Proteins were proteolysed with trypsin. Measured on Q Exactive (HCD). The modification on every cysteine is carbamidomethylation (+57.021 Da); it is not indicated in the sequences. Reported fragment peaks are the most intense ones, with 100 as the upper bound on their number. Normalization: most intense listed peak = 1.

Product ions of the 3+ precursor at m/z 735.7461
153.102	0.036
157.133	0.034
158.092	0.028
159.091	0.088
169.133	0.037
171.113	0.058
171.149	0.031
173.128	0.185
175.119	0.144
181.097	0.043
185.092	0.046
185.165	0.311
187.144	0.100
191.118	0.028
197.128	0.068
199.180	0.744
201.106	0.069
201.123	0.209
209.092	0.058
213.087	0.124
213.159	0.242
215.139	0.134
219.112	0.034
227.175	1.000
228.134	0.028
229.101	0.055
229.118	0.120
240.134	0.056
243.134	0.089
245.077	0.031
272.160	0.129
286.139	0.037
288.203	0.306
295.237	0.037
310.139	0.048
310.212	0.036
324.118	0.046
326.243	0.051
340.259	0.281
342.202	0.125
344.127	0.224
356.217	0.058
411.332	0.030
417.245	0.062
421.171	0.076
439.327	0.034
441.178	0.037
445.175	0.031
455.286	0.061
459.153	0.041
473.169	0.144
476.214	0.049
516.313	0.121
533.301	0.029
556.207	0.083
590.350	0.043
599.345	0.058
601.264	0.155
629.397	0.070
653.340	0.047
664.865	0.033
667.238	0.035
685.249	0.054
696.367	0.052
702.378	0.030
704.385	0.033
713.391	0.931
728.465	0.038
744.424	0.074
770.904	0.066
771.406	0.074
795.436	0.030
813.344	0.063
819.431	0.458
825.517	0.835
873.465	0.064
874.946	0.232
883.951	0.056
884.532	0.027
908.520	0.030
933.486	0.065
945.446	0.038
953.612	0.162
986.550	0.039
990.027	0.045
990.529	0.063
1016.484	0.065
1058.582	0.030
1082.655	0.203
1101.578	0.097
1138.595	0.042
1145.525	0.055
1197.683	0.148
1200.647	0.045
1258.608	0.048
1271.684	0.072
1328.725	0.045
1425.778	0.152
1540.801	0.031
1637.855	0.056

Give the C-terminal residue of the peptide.
Arginine [R].

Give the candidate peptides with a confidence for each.
1. LLLVEPDPMDEKPVIVEIR (prob. 0.99)

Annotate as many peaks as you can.
y1-17 158.092 | internal PV-28 169.133 | y1 175.119 | internal PD-28 185.092 | internal LV-28 185.165 | internal PV 197.128 | a2 199.180 | internal PM-28 201.106 | internal VE-28 201.123 | internal PD 213.087 | internal LV 213.159 | internal EI-28 215.139 | b2 227.175 | internal PM 229.101 | internal VE 229.118 | internal EI 243.134 | internal DE 245.077 | y2 288.203 | internal PDP 310.139 | internal PVI 310.212 | internal LLV 326.243 | b3 340.259 | internal LVE 342.202 | internal DPM 344.127 | a4 411.332 | y3 417.245 | b4 439.327 | internal PDPM 441.178 | internal LLVE 455.286 | internal DPMD 459.153 | internal PMDE 473.169 | y4 516.313 | internal PDPMD 556.207 | y10(2+) 599.345 | internal PMDEK 601.264 | y5 629.397 | y11(2+) 664.865 | internal PDPMDE 685.249 | y12-18(2+) 704.385 | y12(2+) 713.391 | y6 728.465 | y13(2+) 770.904 | y13(2+) isotope 771.406 | y14(2+) 819.431 | y7 825.517 | y15-18(2+) 874.946 | y15(2+) 883.951 | y16(2+) 933.486 | y8 953.612 | y17(2+) 990.027 | b9-18 990.529 | y9 1082.655 | y10 1197.683 | y11 1328.725 | y12 1425.778 | y13 1540.801 | y14 1637.855